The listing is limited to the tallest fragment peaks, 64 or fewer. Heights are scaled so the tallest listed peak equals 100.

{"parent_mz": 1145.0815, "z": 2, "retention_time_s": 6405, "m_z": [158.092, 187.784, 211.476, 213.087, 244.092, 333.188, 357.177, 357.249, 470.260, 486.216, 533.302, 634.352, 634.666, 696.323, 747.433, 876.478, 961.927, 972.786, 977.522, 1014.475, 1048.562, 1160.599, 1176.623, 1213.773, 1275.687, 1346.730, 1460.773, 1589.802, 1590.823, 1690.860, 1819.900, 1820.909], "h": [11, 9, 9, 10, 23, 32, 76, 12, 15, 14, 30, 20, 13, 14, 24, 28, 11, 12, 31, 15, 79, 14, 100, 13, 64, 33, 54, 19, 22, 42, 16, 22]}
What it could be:
#1 IDQLETENAVQATELTSLGTR (99%)
Mods: none; Mass error: -0.5 ppm; Cleavages seen: 15 of 20; Observed mass: 2288.148 Da
Fragment ions: 158.092 [y1-NH3], 244.092 [int. DQ], 333.188 [y3], 357.177 [b3], 470.260 [b4], 486.216 [int. DQLE], 533.302 [y5], 634.352 [y6], 747.433 [y7], 876.478 [y8], 977.522 [y9], 1014.475 [b9], 1048.562 [y10], 1176.623 [y11], 1275.687 [y12], 1346.730 [y13], 1460.773 [y14], 1589.802 [y15], 1690.860 [y16], 1819.900 [y17], 1820.909 [y17 isotope]

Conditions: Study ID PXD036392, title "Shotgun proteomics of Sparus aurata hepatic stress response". Sampled organism(s): Sparus aurata. Proteins were proteolysed with trypsin. The instrument was Q Exactive.